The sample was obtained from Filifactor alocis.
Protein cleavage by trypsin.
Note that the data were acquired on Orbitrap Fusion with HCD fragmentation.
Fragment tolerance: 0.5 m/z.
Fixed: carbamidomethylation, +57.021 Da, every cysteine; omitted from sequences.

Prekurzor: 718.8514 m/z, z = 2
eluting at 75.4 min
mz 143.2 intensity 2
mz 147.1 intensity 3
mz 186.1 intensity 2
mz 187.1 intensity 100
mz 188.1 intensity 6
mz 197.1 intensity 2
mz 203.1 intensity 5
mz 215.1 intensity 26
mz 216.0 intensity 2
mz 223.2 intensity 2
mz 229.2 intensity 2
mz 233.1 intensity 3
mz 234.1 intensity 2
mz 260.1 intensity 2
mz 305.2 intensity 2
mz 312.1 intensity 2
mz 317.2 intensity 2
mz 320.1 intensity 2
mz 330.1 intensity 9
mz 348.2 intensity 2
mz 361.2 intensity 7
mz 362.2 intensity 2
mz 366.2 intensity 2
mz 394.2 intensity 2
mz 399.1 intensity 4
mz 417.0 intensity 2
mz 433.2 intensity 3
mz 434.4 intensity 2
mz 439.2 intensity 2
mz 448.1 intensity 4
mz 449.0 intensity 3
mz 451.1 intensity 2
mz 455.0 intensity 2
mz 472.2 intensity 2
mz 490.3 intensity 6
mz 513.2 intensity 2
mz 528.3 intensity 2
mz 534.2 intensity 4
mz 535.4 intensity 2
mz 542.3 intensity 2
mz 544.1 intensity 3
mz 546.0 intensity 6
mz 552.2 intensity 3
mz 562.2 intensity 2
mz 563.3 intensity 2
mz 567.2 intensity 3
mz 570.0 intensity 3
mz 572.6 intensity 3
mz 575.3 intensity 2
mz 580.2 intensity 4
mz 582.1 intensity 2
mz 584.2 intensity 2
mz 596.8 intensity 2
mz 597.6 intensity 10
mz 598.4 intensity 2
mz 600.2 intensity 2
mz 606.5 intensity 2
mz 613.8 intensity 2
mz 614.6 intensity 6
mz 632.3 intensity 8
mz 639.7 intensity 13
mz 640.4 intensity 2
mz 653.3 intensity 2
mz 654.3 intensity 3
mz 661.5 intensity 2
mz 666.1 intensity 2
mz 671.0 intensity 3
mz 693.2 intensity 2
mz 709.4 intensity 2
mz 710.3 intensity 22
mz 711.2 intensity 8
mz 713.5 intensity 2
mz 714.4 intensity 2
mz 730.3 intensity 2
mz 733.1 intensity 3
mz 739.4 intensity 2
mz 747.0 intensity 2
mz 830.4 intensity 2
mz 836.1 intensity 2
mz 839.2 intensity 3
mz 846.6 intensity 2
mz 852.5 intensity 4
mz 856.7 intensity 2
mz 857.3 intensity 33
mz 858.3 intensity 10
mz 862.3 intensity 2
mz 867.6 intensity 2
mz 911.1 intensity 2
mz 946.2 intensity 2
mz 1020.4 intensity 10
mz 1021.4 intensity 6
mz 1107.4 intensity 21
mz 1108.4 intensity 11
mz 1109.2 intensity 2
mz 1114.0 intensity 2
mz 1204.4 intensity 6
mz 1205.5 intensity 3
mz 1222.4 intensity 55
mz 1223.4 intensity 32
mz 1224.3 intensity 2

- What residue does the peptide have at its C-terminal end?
  Lysine (K).

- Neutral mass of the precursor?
  Applying (m/z − 1.00728) × 2 yields 1435.688 Da.

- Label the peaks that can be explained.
  147.1 is y1 +K | 361.2 is y3 +TL | 490.3 is y4 +E | 653.3 is y5 +Y | 710.3 is y6 +G | 857.3 is y7 +F | 1020.4 is y8 +Y | 1107.4 is y9 +S | 1222.4 is y10 +D | 215.1 is b2 +TL | 330.1 is b3 +D | 417.0 is b4 +S | 580.2 is b5 +Y | 1204.4 is y10-H2O | 312.1 is b3-H2O | 399.1 is b4-H2O | 562.2 is b5-H2O | 187.1 is a2 | 552.2 is a5 | 362.2 is y3 M+1 | 711.2 is y6 M+1 | 858.3 is y7 M+1 | 1021.4 is y8 M+1 | 1108.4 is y9 M+1 | 1223.4 is y10 M+1

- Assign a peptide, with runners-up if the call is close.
  TLDSYFGYETLK (secure, 99%)

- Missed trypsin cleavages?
  Zero missed sites.

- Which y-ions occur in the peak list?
  y1, y3, y4, y5, y6, y7, y8, y9 and y10.

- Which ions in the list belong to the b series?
  b2, b3, b4 and b5.